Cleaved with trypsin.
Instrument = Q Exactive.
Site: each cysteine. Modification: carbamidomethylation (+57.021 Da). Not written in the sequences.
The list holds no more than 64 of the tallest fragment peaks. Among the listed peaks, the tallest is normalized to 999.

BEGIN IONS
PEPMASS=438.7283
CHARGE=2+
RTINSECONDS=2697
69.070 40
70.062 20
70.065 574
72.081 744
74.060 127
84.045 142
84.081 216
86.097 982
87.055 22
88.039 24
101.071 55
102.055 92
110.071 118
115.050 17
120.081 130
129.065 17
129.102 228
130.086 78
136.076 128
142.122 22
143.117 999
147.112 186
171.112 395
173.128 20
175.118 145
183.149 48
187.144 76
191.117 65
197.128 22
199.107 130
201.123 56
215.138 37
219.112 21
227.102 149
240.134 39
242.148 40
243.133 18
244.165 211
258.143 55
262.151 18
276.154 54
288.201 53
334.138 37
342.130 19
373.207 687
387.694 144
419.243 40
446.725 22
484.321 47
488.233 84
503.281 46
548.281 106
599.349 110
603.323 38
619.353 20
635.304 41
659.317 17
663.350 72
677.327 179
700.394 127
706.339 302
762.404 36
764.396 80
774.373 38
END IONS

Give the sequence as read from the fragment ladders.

A neutral mass of 875.442 Da follows from the precursor at m/z 438.7283 with charge 2+.

Starting from water plus a proton (19.018), the y series reads from the C-terminus:
y1 147.112: +128.094 = K
y2 276.154: +129.042 = E
y3 373.207: +97.053 = P
y4 488.233: +115.026 = D
y5 635.304: +147.071 = F
y6 706.339: +71.035 = A
The gap from the last y ion to the whole peptide (MH+) is 170.11, which corresponds to tentatively A + V, or G + L/I, order unknown

b ladder as read from the N-terminus, with a proton (1.007) as the base:
b2 171.112: +170.105 = tentatively A + V, or G + L/I, order unknown
b3 242.148: +71.036 = A

So far the sequence reads [170.105]AFDPEK, with masses in place of the unread parts.

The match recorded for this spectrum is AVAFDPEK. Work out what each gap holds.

170.105: AV, 170.106 by calculation
Total: 875.439 Da calculated, 875.442 Da from the precursor.

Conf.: confident
Fragment ions: y1 147.112, y2 276.154, y3 373.207, y4 488.233, y5 635.304, y6 706.339, b2 171.112, b3 242.148, y1-18 129.102, y1-17 130.086, y2-18 258.143, a2 143.117, int AF-28 191.117, int PE-28 199.107, int AF 219.112, int PE 227.102, int AFD 334.138, int DPE 342.130, immonium P 70.065, immonium V 72.081, immonium E-18 84.045, immonium K-17 84.081, immonium D 88.039, immonium E 102.055, immonium F 120.081